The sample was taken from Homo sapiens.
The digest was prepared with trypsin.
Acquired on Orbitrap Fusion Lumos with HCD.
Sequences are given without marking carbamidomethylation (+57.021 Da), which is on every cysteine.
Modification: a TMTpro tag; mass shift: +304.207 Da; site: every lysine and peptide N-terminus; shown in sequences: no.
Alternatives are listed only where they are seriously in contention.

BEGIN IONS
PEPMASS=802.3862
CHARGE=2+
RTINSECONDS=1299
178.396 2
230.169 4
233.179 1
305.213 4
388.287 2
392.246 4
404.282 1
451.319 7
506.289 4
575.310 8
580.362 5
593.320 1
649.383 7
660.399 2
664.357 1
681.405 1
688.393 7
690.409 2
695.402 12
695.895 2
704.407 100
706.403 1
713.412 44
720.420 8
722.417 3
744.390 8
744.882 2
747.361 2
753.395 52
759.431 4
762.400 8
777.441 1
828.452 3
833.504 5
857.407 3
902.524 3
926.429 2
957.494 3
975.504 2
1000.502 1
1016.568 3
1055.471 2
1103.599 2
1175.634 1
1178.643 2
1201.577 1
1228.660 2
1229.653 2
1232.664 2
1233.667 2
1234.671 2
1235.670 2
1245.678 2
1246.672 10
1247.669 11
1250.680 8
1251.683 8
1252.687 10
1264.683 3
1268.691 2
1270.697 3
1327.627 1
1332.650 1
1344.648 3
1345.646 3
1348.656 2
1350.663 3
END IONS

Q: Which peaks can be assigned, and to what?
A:
451.32: y1+ +K
580.36: y2+ +E
747.36: y3+ +S(+79.97)
392.25: b1+ +S
506.29: b2+ +N
857.41: b5+ +S(+79.97)LA
649.38: y3-H3PO4+
720.42: y4-H3PO4+
833.50: y5-H3PO4+
1000.50: y6-H3PO4+
575.31: b3-H3PO4+
688.39: b4-H3PO4+
759.43: b5-H3PO4+
926.43: b6-H3PO4+
1055.47: b7-H3PO4+
753.40: parent-H3PO4++
305.21: whole tag

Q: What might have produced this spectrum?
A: SNS(+79.97)LAS(+79.97)EK (prob. 99%)

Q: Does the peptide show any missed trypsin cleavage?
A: None were missed.

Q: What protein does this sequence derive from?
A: TBC1 domain family member 4 (TBC1D4, O60343), residues 595 to 602.